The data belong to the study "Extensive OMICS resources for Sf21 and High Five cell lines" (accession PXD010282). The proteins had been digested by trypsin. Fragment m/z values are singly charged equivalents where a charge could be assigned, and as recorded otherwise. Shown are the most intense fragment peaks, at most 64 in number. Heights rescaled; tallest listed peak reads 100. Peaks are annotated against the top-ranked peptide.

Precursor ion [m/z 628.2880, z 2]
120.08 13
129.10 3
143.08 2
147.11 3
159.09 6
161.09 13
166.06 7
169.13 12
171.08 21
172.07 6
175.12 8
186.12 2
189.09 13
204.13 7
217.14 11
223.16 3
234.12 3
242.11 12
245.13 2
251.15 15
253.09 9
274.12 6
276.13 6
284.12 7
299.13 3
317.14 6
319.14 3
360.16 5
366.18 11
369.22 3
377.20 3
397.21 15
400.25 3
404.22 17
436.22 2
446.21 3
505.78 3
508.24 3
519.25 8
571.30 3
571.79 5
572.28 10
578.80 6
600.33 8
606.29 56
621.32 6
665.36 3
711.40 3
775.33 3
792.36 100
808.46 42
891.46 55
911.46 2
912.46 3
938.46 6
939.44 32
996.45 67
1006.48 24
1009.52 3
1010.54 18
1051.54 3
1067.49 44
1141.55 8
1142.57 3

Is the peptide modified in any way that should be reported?
None.

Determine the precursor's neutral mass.
That works out to 1254.561 Da: (m/z − 1.00728) × 2.

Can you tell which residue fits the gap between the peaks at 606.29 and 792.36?
Here the gap is 186.07, a match for tryptophan (W) with its residue mass of 186.08.

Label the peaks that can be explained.
175.12 y(1) +R, 404.22 y(3) +QT, 519.25 y(4) +D, 606.29 y(5) +S, 792.36 y(6) +W, 939.44 y(7) +F, 996.45 y(8) +G, 1067.49 y(9) +A, 189.09 b(2) +TS, 317.14 b(4) +AG, 775.33 y(6)-17, 171.08 b(2)-18, 242.11 b(3)-18, 299.13 b(4)-18, 446.21 b(5)-18, 161.09 a(2), 274.12 WS internal, 276.13 AGF internal, 120.08 immonium F, 159.09 immonium W

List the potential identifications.
1. TSAGFWSDQTR (0.99)

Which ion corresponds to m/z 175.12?
The peak at m/z 175.12 comes from y(1), that is, the last residue (R), charge 1+.

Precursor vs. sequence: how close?
That is an error of -1.2 ppm, since the calculated m/z is 628.2887.